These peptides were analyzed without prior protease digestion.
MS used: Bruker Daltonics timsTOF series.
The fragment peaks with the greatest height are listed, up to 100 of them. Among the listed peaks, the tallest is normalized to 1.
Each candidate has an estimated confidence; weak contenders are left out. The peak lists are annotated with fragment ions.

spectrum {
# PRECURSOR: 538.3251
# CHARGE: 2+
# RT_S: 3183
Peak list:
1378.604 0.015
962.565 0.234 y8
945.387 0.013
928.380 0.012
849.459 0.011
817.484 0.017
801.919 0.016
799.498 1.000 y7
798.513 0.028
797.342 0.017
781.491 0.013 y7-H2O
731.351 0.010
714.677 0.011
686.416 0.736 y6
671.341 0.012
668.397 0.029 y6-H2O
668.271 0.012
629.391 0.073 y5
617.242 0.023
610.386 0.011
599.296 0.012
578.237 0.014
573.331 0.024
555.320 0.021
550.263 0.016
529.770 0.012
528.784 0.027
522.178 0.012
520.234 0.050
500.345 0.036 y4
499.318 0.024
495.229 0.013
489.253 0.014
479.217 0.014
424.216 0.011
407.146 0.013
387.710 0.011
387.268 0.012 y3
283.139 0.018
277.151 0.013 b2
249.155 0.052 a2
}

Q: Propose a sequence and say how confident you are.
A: LYLGELVRL
Conf.: probable, 95%
Alternatives: none

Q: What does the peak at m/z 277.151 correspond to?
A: The ion b2 accounts for m/z 277.151: the first 2 residues (LY), charge 1+.

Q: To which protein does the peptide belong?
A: Hexokinase-3 (HK3, P52790), residues 313 to 321 (other genes whose proteins hold it: 1).

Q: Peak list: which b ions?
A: b2.

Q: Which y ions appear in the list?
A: y3, y4, y5, y6, y7 and y8.